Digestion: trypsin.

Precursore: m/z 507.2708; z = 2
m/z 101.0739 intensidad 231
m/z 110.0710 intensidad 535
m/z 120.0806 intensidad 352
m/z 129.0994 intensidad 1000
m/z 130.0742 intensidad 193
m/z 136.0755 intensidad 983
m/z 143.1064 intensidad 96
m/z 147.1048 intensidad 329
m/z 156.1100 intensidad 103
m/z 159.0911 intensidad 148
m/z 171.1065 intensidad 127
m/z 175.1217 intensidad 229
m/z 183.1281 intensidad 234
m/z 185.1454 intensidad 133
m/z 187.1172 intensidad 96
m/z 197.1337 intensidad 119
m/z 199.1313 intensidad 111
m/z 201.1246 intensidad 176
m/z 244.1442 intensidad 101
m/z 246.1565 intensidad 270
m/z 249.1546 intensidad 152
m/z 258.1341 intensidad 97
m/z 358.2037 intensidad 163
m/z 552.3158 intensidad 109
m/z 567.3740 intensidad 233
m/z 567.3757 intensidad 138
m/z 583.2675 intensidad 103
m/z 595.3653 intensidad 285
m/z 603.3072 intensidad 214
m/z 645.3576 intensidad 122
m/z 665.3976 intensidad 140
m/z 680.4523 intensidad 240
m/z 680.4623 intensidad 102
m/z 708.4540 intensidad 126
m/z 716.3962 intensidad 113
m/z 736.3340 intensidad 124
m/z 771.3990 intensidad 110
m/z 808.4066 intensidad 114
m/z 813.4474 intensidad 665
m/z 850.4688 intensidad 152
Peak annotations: 175.1217: y1 | 552.3158: y4 | 665.3976: y5 | 850.4688: y7 | 136.0755: immonium Y
Likeliest peptide: YGQLTYIR
Assignment confidence: 90%
Modified residues: none
Elemental formula: C47H72N12O13
Monoisotopic mass: 1012.5342 Da
Precursor error: -7.0 ppm
Matched intensity: 18%
Bond coverage: 4 of 7
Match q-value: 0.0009
Measured neutral mass: 1012.527 Da
Order not shown by the fragments: G2-Q3, T5-I7